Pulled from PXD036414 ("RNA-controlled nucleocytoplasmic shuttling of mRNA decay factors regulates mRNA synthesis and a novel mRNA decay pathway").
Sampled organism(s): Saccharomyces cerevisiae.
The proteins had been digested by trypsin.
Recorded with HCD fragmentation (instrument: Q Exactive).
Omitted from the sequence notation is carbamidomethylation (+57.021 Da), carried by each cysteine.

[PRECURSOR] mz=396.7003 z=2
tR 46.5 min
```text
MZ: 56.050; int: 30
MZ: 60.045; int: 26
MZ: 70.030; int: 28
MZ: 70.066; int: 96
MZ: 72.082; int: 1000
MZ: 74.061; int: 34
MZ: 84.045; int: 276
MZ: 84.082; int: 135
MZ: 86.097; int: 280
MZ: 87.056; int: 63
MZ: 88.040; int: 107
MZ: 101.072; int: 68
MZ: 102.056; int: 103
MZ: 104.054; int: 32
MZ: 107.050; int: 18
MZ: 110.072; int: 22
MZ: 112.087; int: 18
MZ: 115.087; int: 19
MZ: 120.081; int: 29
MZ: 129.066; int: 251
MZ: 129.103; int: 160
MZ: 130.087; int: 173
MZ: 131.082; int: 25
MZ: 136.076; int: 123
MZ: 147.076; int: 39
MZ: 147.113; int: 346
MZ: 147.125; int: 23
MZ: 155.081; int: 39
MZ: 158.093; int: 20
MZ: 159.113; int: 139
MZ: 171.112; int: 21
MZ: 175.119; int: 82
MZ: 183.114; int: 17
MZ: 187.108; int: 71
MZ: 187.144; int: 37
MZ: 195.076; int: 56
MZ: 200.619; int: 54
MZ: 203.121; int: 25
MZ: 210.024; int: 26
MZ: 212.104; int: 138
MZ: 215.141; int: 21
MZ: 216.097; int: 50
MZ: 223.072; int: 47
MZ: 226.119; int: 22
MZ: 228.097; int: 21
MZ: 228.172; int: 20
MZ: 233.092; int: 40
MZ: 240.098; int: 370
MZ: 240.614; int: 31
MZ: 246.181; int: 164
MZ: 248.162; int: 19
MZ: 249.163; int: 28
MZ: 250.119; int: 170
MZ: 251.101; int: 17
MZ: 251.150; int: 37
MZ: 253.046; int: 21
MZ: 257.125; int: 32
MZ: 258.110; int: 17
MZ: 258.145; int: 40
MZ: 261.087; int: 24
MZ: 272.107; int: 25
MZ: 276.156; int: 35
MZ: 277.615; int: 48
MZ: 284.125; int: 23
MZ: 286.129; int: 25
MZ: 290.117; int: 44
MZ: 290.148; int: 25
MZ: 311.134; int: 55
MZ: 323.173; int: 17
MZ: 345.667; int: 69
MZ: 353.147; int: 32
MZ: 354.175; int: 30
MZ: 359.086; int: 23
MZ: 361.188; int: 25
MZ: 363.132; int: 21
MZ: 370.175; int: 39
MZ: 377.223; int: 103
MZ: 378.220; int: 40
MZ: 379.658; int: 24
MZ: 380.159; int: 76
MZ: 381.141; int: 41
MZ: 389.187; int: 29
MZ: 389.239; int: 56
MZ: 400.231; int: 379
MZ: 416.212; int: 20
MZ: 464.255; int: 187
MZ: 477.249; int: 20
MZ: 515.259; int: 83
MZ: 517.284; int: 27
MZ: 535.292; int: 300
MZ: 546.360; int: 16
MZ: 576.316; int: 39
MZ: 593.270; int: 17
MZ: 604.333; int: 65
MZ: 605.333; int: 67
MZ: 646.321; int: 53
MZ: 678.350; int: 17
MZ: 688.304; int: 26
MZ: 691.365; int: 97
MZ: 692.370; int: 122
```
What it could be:
  EQASMVK (confidence 95%)
PTMs: none; Monoisotopic mass: 791.3847 Da; Protein's organism: Saccharomyces cerevisiae; Order not fixed by the main ion series: E1-Q2
Assigned peaks:
60.05  imm(S)
72.08  imm(V)
84.05  imm(E-H2O)
84.08  imm(K-NH3)
101.07  imm(Q)
102.06  a1
104.05  imm(M)
129.10  y1-H2O
130.09  y1-NH3
147.11  y1
228.17  y2-H2O
240.10  b2-H2O
246.18  y2
258.11  b2
272.11  internal ASM-H2O
290.12  internal ASM
311.13  b3-H2O
323.17  y6-H2O++
377.22  y3
389.19  internal ASMV
464.26  y4
517.28  y5-H2O
535.29  y5
646.32  y6-NH3